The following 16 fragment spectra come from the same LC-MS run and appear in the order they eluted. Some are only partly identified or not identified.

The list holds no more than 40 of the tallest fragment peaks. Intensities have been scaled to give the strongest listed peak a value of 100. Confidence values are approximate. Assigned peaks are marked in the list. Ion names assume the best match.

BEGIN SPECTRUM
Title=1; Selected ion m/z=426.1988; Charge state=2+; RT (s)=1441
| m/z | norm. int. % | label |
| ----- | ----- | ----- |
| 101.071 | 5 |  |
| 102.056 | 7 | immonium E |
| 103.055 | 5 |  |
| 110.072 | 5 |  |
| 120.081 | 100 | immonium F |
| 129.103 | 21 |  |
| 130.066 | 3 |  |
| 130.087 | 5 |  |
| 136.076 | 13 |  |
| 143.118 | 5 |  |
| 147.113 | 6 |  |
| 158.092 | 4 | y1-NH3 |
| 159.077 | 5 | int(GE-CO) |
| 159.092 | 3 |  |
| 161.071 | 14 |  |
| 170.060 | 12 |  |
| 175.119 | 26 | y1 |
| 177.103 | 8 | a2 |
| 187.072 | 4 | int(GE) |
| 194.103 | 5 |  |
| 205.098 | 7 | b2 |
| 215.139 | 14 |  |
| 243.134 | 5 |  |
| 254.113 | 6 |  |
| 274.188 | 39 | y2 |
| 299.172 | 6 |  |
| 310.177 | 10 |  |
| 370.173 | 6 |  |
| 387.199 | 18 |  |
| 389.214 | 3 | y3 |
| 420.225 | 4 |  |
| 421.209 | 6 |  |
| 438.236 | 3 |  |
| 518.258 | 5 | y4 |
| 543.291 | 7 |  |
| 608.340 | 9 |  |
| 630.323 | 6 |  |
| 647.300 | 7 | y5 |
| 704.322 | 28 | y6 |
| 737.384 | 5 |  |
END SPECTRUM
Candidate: FGEEDVR
Confidence: high, 99%
Precursor mass error: +1.1 ppm | Backbone bonds with an ion: 6 of 6 | Neutral mass: 850.383 Da | Stretches of unproven order: none

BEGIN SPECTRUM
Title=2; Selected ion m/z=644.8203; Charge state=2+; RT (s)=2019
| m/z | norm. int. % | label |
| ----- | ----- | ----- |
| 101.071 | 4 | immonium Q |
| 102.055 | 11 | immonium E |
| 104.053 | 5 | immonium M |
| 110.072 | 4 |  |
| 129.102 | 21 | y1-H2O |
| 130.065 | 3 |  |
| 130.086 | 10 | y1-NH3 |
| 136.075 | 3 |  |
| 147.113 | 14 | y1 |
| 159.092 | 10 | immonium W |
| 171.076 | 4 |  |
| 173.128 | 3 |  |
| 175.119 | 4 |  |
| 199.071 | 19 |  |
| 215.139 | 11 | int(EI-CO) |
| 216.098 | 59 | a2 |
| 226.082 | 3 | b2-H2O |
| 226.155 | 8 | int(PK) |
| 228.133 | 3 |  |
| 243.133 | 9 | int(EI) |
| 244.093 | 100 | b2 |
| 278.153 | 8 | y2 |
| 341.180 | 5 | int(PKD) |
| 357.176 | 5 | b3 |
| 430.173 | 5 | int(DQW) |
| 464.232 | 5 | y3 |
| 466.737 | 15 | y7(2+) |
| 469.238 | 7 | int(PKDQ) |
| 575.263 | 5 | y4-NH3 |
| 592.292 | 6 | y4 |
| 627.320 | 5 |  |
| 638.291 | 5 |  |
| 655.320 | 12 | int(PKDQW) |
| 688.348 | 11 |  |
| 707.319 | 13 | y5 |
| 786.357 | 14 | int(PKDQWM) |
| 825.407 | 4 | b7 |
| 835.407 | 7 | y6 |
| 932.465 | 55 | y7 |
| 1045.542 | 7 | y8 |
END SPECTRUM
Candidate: [Carbamidomethyl]-GEIPKDQWMK
Confidence: low, 45%
Alternatives: GE[Carbamidomethyl]IPKDQWMK (very low, 30%); something unlisted (very low, 25%)
Neutral mass: 1287.626 Da

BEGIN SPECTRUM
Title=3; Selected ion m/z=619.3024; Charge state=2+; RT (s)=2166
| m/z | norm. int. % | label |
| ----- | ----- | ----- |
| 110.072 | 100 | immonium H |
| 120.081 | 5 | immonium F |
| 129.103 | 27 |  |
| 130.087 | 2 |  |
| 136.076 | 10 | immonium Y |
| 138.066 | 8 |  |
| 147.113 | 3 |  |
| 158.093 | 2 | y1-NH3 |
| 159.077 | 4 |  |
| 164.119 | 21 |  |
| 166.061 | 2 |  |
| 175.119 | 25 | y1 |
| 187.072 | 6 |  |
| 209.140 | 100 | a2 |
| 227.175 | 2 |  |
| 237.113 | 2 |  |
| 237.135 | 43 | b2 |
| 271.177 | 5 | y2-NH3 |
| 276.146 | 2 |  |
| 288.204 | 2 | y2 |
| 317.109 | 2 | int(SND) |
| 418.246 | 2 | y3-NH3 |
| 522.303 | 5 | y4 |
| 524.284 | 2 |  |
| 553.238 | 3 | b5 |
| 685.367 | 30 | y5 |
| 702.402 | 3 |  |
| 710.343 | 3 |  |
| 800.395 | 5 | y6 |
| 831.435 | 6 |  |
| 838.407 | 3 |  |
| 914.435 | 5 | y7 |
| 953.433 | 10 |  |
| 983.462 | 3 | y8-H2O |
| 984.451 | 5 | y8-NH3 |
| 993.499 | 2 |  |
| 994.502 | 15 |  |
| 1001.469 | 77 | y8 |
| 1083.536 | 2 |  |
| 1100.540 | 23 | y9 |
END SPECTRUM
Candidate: HVSNDYSFIR
Confidence: high, 99%
Precursor mass error: +1.2 ppm | Backbone bonds with an ion: 8 of 9 | Neutral mass: 1236.590 Da | Stretches of unproven order: S7-F8

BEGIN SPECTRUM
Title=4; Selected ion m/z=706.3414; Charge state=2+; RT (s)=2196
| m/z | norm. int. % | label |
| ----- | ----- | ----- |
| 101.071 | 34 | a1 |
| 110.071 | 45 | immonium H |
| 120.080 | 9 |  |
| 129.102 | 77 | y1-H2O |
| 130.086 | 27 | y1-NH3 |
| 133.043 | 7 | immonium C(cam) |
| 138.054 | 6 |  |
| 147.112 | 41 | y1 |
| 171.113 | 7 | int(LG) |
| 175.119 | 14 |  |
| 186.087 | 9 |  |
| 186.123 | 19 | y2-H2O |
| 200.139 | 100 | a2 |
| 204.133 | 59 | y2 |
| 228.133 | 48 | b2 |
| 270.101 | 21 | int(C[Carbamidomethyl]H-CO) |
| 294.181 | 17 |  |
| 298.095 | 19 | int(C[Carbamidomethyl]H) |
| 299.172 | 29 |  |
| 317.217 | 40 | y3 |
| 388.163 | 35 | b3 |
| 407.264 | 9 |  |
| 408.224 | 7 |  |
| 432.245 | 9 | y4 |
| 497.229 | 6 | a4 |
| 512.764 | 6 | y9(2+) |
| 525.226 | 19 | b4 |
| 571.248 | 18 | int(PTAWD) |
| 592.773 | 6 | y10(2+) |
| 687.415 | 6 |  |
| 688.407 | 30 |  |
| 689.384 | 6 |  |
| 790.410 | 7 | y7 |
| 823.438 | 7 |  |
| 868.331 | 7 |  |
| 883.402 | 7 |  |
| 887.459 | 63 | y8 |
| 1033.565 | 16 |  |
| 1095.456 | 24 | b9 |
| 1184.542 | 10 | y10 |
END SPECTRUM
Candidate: [Carbamidomethyl]-AVC[Carbamidomethyl]HPTAWDLGK
Confidence: medium, 75%
Alternatives: something unlisted (very low, 25%)
Neutral mass: 1410.668 Da

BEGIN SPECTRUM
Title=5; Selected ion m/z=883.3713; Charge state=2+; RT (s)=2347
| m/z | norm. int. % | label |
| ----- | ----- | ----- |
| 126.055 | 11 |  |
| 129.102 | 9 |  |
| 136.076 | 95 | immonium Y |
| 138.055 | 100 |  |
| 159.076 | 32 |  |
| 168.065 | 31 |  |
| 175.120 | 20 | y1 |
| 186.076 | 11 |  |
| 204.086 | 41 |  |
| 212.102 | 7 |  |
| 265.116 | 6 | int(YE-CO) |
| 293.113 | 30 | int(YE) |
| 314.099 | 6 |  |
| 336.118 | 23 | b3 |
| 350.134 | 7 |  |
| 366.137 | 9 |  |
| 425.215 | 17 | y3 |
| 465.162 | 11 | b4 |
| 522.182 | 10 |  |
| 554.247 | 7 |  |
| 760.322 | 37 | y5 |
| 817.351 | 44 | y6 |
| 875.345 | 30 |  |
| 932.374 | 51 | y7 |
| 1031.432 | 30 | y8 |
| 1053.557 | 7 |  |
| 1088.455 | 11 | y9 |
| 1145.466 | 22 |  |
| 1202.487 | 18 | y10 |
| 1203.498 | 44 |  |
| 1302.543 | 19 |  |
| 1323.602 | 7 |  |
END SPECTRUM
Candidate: GDYEVNGVDGYD[Carbamidomethyl]YSR
Confidence: low, 40%
Alternatives: GDYEVNGVD[Carbamidomethyl]GYDYSR (very low, 30%); something unlisted (very low, 30%)
Neutral mass: 1764.728 Da

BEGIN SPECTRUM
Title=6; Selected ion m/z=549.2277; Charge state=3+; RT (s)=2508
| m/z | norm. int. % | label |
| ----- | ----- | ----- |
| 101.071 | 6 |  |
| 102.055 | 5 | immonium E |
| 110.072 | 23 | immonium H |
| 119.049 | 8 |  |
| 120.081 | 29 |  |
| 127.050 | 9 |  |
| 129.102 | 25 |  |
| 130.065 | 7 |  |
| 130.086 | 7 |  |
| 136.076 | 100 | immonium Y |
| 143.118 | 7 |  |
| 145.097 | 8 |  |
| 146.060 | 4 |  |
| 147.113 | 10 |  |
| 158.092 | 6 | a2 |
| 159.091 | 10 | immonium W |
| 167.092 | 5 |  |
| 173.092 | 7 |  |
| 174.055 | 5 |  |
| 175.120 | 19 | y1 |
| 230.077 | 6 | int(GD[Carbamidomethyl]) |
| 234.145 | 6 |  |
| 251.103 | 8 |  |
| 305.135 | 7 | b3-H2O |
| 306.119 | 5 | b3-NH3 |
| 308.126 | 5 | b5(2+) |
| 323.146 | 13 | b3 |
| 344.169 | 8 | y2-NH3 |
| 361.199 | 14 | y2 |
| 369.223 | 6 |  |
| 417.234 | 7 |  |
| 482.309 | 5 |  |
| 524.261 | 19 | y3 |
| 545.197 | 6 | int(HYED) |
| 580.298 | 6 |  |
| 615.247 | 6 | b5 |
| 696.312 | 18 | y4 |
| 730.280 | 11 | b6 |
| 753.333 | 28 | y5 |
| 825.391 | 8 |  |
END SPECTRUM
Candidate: ANHYEDYGD[Carbamidomethyl]YWR
Confidence: fairly high, 90%
Precursor mass error: +1.2 ppm | Backbone bonds with an ion: 8 of 11 | Neutral mass: 1644.661 Da | Stretches of unproven order: A1-H3, Y4-E5

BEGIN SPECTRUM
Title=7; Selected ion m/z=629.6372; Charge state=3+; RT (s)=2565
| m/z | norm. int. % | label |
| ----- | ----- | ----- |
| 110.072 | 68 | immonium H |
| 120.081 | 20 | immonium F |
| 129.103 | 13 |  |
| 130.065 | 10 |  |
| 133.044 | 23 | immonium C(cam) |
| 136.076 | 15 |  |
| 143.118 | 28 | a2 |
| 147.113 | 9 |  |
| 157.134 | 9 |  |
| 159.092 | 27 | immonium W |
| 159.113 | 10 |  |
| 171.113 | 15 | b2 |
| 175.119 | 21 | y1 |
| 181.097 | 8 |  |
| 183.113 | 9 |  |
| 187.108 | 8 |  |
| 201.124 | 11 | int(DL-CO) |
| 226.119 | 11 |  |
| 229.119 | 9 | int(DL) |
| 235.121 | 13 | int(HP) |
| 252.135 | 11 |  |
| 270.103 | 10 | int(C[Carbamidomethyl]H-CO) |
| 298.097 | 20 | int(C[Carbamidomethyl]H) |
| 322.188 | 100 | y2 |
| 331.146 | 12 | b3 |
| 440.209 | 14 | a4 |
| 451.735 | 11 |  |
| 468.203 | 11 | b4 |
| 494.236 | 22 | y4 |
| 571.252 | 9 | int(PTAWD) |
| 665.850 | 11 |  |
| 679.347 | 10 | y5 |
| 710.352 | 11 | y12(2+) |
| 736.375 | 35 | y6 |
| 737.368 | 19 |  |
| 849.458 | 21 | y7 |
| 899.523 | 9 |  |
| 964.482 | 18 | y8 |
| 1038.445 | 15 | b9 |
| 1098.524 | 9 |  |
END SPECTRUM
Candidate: AVC[Carbamidomethyl]HPTAWDLGK[Carbamidomethyl]GDFR
Confidence: medium, 70%
Alternatives: something unlisted (very low, 30%)
Neutral mass: 1885.890 Da

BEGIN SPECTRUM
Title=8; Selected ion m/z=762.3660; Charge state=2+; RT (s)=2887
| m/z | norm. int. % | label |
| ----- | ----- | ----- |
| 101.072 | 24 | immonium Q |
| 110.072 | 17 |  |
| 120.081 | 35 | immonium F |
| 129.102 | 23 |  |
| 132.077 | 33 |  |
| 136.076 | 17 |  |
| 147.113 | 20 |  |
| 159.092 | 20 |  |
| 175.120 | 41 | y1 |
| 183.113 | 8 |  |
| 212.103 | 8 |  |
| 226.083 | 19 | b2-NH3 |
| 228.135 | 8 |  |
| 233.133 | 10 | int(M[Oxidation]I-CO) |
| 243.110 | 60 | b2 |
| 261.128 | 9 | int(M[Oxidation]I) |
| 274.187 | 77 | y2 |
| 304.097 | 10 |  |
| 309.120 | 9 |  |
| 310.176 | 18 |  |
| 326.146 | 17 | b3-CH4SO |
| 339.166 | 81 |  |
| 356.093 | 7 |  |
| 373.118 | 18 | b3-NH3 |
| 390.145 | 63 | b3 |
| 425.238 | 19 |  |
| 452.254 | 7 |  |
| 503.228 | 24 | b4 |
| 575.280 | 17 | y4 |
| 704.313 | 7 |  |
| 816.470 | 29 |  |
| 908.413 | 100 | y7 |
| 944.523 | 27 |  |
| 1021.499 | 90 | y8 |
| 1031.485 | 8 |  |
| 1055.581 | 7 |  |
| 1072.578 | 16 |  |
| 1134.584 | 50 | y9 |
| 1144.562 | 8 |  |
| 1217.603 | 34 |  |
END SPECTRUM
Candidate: NQM[Oxidation]ILFGEE[Carbamidomethyl]DVR
Confidence: very low, 25%
Alternatives: NQM[Oxidation]ILFGEED[Carbamidomethyl]VR (very low, 15%); something unlisted (low, 60%)
Neutral mass: 1522.717 Da

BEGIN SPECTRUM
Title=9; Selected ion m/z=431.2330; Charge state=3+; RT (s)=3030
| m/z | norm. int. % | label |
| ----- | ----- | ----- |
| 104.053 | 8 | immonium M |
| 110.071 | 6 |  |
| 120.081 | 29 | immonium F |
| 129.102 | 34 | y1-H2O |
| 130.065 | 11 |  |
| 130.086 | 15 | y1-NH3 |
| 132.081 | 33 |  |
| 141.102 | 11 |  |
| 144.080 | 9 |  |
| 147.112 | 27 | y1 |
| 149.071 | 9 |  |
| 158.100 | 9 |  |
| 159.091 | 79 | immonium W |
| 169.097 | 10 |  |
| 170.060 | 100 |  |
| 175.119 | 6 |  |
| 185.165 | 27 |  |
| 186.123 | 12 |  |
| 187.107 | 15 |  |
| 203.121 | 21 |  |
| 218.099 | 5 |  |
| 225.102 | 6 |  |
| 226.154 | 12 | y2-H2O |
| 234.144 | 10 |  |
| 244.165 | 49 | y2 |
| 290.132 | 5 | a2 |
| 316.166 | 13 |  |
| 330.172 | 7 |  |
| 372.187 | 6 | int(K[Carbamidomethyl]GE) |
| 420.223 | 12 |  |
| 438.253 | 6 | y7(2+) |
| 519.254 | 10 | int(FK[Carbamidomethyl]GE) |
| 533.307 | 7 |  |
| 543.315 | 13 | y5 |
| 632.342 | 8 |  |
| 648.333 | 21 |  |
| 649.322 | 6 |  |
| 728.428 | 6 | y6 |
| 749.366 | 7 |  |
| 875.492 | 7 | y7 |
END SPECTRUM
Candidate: WMVFK[Carbamidomethyl]GEIPK
Confidence: medium, 70%
Alternatives: something unlisted (very low, 30%)
Neutral mass: 1290.677 Da

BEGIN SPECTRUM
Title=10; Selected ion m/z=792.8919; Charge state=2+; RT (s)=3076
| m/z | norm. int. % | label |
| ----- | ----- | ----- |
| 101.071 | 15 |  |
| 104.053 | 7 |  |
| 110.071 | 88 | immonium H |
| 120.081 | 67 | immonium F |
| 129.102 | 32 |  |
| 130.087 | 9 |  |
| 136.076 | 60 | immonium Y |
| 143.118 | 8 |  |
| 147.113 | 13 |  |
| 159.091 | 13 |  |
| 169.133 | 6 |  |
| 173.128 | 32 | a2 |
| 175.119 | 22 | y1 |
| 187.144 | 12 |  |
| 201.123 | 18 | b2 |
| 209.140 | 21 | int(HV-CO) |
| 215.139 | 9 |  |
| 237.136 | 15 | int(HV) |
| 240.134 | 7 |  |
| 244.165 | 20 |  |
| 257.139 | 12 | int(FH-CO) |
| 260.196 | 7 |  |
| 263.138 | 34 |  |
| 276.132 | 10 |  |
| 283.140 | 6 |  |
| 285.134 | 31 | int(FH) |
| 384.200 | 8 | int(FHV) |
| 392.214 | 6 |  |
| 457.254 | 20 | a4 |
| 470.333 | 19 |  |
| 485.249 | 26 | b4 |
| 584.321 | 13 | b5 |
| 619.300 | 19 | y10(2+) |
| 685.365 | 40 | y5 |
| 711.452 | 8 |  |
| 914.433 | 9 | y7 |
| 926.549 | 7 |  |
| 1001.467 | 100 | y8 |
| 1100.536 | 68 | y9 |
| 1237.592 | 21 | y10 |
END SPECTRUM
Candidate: SLFHVSNDYSFIR
Confidence: high, 99%
Precursor mass error: -2.5 ppm | Backbone bonds with an ion: 7 of 12 | Neutral mass: 1583.769 Da | Stretches of unproven order: S1-L2, N7-D8, Y9-I12

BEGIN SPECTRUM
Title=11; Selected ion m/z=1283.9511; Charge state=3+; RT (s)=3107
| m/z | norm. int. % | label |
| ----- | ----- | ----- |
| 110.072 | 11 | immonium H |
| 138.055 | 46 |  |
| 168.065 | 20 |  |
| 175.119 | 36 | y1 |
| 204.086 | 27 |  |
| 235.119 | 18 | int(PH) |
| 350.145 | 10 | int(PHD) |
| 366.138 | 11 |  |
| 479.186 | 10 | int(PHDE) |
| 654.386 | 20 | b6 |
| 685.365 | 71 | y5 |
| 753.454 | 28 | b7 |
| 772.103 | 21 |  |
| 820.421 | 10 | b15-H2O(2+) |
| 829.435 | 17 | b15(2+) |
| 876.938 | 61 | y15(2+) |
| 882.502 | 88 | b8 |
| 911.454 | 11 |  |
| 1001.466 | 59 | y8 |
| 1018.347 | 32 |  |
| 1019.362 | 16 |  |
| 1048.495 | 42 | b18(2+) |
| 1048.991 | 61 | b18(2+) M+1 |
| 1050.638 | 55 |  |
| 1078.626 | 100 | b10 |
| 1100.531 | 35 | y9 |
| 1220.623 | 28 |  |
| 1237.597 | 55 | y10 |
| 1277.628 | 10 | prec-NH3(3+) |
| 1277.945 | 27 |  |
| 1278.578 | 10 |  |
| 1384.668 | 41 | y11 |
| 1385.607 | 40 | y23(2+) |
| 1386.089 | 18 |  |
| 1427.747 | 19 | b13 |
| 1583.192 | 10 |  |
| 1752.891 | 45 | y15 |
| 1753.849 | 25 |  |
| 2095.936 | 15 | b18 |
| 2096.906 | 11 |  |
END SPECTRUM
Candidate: REIVGVVEPVPHDETYC[Carbamidomethyl]DPASLFHVSNDYSFIR with an M+2 precursor
Confidence: fairly high, 90%
Backbone bonds with an ion: 13 of 32 | Neutral mass: 3848.831 Da (M+2 peak) | Stretches of unproven order: R1-V6, P9-V10, P11-D13, E14-T15, Y16-D18, P19-L22, S26-D28, Y29-I32

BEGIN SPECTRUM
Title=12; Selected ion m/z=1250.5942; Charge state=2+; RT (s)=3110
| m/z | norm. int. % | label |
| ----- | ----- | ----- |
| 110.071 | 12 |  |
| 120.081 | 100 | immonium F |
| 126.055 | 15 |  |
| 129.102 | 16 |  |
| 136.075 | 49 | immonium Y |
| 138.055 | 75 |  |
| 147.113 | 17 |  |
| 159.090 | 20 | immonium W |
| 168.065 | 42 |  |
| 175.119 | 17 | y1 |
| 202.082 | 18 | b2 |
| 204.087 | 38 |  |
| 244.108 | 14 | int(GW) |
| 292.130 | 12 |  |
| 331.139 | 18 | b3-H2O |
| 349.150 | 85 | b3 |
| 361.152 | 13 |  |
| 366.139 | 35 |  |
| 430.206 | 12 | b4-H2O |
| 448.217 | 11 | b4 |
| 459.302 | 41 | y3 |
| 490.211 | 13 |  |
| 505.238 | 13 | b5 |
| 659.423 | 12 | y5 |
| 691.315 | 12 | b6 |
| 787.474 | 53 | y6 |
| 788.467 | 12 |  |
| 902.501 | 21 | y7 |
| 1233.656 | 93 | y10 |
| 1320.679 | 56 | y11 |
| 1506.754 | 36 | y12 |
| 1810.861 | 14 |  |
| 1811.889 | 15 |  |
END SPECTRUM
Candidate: NSFVGWSTDWSPYADQSIK[Carbamidomethyl]VR
Confidence: medium, 75%
Alternatives: something unlisted (very low, 25%)
Neutral mass: 2499.174 Da

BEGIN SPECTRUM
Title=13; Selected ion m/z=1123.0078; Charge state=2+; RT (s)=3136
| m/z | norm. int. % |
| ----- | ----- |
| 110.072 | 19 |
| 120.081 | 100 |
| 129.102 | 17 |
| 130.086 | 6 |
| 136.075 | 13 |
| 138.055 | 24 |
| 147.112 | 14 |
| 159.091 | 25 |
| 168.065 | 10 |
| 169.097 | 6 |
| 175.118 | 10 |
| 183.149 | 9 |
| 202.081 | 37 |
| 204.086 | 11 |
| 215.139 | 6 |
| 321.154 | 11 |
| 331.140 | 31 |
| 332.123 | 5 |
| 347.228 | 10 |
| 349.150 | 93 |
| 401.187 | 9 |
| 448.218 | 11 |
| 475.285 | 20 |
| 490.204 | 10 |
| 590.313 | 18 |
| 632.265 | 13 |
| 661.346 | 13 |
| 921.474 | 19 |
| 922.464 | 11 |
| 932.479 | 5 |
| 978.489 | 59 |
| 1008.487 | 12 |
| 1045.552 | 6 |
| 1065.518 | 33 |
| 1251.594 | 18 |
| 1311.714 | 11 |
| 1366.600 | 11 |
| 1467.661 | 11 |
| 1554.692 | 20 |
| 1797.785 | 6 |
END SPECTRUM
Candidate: not identified
Neutral mass: 2244.001 Da

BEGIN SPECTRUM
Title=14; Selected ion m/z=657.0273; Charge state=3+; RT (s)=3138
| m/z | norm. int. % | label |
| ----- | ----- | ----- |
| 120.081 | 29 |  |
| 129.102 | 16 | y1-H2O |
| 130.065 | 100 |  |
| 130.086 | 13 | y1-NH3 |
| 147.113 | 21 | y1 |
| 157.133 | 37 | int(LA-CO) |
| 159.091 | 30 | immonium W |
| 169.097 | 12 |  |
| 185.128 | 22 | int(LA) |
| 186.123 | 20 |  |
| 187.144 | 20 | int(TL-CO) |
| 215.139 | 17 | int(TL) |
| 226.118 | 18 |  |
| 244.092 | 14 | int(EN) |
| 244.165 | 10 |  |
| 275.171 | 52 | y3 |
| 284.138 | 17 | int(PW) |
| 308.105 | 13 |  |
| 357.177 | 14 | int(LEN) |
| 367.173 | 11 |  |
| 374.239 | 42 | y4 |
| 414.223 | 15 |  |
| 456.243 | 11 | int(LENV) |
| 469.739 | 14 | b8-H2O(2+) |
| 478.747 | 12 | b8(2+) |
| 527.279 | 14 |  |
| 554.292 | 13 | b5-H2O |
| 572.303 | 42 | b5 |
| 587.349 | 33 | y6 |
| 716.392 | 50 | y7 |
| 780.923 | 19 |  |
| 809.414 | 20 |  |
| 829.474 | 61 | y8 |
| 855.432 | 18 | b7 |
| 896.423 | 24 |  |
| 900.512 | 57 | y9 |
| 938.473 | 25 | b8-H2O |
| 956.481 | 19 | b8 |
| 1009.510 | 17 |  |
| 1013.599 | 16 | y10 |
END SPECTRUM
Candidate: LGK[Carbamidomethyl]SEPWTLALENVVGAK
Confidence: very low, 25%
Alternatives: [Carbamidomethyl]-LGKSEPWTLALENVVGAK (very low, 25%); LGKSE[Carbamidomethyl]PWTLALENVVGAK (very low, 20%); something unlisted (very low, 30%)
Neutral mass: 1968.060 Da

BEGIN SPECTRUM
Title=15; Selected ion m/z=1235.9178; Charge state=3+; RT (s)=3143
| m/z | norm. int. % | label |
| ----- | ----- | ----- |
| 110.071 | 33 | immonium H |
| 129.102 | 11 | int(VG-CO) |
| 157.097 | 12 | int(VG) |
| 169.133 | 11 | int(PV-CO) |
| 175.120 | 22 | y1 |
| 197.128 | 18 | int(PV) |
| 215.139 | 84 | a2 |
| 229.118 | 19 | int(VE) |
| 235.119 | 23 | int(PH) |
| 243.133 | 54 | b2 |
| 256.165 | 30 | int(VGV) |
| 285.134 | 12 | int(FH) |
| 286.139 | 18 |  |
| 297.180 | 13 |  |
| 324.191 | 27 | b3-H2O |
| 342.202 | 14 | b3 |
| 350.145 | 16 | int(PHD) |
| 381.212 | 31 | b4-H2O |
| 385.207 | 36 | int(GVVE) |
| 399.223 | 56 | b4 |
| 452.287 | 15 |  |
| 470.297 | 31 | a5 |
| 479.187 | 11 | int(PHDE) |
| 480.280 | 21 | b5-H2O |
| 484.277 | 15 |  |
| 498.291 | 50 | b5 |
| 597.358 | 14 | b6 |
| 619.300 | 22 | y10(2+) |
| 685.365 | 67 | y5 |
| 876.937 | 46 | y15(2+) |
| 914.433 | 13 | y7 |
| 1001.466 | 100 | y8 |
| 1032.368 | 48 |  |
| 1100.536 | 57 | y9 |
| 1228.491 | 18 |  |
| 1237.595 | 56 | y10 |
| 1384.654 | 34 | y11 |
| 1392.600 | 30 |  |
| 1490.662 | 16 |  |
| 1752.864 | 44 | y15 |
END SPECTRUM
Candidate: EIVGVVEPVPHDETYC[Carbamidomethyl]D[Methyl]PASLFHVSNDYSFIR
Confidence: very low, 15%
Alternatives: EIVGVVEPVPHD[Methyl]ETYC[Carbamidomethyl]DPASLFHVSNDYSFIR (very low, 15%); EIVGVVEPVPHDE[Methyl]TYC[Carbamidomethyl]DPASLFHVSNDYSFIR (very low, 10%); something unlisted (low, 60%)
Neutral mass: 3704.732 Da

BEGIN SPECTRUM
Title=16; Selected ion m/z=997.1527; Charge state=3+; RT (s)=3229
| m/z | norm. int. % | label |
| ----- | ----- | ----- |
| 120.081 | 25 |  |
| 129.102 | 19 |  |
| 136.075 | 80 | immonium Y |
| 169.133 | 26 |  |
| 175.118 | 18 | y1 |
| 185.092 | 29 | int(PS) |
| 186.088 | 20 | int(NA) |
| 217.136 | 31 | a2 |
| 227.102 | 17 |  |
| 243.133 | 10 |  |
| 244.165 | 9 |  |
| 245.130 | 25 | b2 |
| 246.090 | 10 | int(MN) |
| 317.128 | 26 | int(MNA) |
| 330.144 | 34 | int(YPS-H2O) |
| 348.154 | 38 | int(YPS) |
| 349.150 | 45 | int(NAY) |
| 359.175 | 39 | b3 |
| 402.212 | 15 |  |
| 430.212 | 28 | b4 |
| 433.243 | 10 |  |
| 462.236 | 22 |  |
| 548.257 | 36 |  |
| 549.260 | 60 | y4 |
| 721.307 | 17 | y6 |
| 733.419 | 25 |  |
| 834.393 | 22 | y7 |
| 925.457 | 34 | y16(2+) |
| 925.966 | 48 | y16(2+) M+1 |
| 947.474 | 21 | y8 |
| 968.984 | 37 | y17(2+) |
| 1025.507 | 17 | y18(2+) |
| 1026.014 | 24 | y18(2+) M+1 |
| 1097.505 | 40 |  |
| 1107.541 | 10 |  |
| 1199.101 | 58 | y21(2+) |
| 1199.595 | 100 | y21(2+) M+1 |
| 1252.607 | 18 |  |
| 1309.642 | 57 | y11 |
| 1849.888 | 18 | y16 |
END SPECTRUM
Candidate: LMNAYPSYISPIGC[Carbamidomethyl]LPAH[Carbamidomethyl]LLGDMWGR
Confidence: medium, 70%
Alternatives: something unlisted (very low, 30%)
Neutral mass: 2988.436 Da

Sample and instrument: Species: Homo sapiens. The sample: strain: HEK293T; material: cell lysate; genotype: Flag-ACE2 overexpression; treatment: bait: Flag-ACE2; extract: anti-FLAG M2 immunoprecipitation, whole gel lane. The peptides result from digestion with trypsin. The instrument in this experiment was Q Exactive HF; ions were fragmented by HCD.